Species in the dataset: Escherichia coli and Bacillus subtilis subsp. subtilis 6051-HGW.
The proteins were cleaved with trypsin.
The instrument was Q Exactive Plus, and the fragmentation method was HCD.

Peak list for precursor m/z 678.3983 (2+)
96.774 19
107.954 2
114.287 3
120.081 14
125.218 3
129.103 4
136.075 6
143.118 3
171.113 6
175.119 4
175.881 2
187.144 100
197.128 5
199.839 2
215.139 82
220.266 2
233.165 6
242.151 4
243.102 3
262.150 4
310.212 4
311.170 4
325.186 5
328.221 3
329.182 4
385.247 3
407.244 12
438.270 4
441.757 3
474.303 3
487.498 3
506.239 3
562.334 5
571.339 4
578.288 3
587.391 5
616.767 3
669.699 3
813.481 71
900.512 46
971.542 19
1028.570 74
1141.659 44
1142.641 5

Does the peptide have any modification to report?
No modification to report.

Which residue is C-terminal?
Arginine (R)

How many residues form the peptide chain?
13 residues in total.

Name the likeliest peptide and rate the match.
TLLGASPELLVSR
P(correct): 99%

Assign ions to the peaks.
187.144 (a_2); 215.139 (b_2); 1028.570 (y_10); 813.481 (y_7); 900.512 (y_8); 1141.659 (y_11); 971.542 (y_9); 407.244 (y_7++); 171.113 (int LG); 562.334 (y_11-H2O++); 587.391 (y_5); 197.128 (b_2-H2O); 242.151 (int LGA); 310.212 (b_3-H2O); 175.119 (y_1); 571.339 (y_11++); 262.150 (y_2); 438.270 (b_5-H2O); 329.182 (int LGAS); 143.118 (int LG-CO); 474.303 (y_4); 385.247 (b_4); 441.757 (y_8-H2O++); 328.221 (b_3)

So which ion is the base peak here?
m/z 187.144: a_2, the first 2 residues (TL), charge 1+, minus CO.

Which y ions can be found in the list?
y1, y2, y4, y5, y7, y8, y9, y10 and y11.

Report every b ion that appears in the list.
b2, b3 and b4.

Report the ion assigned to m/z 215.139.
m/z 215.139 = b_2; the first 2 residues (TL), charge 1+.